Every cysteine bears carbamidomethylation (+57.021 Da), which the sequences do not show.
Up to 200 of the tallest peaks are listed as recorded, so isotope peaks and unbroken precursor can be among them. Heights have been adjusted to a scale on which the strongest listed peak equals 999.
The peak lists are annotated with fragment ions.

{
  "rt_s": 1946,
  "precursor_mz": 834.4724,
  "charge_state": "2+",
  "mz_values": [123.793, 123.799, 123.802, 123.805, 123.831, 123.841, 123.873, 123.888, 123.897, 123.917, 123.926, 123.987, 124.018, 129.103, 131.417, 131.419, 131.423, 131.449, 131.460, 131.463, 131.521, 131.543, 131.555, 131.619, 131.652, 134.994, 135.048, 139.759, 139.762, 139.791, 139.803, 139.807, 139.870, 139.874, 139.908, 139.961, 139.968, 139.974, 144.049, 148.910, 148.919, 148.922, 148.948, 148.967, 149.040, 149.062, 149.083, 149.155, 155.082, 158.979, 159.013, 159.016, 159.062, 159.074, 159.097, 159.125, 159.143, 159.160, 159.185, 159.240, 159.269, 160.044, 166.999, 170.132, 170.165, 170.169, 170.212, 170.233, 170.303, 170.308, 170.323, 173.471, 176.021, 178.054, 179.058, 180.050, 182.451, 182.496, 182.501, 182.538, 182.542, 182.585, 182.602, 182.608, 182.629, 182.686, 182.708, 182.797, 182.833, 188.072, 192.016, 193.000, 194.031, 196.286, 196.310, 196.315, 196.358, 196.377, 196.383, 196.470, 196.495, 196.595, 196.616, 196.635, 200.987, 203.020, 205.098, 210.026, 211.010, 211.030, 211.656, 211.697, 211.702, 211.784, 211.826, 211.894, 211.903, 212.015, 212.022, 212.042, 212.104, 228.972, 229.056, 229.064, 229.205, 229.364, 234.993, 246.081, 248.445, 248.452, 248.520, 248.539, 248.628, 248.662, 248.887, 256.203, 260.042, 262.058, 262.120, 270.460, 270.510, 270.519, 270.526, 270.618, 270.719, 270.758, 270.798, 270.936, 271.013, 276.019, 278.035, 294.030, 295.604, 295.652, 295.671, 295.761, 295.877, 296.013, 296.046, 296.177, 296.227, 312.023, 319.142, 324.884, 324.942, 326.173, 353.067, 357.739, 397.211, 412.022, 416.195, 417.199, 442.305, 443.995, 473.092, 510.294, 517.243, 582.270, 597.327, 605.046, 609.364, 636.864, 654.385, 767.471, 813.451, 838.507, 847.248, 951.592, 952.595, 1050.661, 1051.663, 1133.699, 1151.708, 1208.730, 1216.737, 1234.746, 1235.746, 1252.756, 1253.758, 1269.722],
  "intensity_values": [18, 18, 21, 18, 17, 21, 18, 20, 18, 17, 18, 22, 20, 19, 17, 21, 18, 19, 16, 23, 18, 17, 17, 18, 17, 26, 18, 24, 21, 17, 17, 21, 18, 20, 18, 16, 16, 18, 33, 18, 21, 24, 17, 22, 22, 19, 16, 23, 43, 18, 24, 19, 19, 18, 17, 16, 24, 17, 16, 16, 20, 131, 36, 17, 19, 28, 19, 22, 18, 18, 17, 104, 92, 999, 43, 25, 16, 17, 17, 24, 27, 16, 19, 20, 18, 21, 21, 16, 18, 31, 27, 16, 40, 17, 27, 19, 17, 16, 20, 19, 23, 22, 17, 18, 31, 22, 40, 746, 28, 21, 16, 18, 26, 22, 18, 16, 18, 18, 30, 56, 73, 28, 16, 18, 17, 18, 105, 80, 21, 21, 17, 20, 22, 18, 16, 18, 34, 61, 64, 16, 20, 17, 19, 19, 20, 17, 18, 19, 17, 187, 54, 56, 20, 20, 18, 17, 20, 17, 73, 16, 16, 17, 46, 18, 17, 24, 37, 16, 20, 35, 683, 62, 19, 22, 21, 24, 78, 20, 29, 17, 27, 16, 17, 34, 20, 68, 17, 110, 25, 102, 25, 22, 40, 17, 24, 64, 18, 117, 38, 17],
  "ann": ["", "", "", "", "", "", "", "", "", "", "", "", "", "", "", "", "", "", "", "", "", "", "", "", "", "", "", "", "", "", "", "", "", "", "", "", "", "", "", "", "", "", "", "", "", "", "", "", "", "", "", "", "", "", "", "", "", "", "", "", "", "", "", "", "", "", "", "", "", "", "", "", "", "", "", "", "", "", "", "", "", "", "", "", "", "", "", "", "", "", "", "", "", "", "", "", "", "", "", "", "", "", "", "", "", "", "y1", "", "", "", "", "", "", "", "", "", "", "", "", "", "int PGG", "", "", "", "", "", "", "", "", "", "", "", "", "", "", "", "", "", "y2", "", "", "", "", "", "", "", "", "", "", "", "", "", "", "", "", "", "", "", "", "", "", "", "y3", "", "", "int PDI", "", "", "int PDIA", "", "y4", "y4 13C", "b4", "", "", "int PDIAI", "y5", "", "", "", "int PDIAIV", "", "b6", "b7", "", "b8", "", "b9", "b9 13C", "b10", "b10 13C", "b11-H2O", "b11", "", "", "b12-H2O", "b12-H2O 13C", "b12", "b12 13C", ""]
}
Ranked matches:
- KLLSPDIAIVTTPGGW, secure, 99%
PTMs: none; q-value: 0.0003; Source protein: LL-diaminopimelate aminotransferase (dapC, Q1Q3U7); Position in protein: 338-353; Protein's organism: Kuenenia stuttgartiensis; Residues the ladder does not order: K1-S4, P5-D6

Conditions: Biological source: Candidatus Kuenenia stuttgartensis. Cell extract of the anammox bacterium Kuenenia stuttgartiensis strain CSTR1 was separated by size exclusion chromatography into 0.5 mL fractions. Each fraction and the crude extract were analysed by shotgun proteomics to map protein elution profiles. The sample: run type: fraction series; strain: CSTR1; material: cell extract; extract: size exclusion fraction F17 (0.5 mL); fraction: F17. Digestion: trypsin. Acquisition details: instrument Orbitrap Fusion, fragmentation HCD.